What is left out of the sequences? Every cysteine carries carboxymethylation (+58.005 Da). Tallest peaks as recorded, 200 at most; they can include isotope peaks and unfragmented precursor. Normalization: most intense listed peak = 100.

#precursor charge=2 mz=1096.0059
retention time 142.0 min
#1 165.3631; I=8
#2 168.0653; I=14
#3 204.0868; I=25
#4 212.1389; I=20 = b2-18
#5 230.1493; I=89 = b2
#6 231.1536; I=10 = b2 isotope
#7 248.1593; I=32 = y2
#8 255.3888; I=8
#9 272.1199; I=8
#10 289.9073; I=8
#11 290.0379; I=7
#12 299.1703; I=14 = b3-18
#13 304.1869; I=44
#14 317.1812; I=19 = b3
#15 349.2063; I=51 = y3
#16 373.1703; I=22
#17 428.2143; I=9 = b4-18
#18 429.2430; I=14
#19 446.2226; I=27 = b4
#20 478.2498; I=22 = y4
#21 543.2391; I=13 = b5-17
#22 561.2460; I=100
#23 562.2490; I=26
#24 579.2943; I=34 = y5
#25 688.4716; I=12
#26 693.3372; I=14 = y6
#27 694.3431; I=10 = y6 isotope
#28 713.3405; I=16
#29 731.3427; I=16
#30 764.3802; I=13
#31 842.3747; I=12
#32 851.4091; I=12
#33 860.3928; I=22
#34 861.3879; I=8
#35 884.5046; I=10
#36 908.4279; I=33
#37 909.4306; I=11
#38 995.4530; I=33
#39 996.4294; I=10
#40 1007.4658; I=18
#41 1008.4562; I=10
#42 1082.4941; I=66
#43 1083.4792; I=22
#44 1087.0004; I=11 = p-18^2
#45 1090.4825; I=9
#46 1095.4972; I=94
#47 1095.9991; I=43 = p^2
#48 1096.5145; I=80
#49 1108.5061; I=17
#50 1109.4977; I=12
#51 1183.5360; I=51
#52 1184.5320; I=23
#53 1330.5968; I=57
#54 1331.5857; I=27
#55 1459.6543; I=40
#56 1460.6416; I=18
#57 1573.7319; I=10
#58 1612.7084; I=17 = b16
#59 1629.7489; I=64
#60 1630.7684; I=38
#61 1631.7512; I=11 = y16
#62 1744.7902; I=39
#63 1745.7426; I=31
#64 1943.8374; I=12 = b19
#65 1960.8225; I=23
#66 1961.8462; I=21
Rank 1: TKSENGSEFISSGSSNTETTK
Match confidence: good
Monoisotopic mass: 2189.9924 Da
Precursor mass error: +2.2 ppm
Intensity explained: 27%
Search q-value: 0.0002
From protein: Non-selective voltage-gated ion channel VDAC1 (A0A5F4W451)
Protein positions: 33-53
Neutral mass: 2189.997 Da

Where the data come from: The study's record names Callithrix jacchus and Mus musculus. Experimental condition: health: normal; time: adult; extract: postsynaptic density fraction. The protease here was trypsin. MS/MS on Q Exactive HF-X, fragmentation by HCD.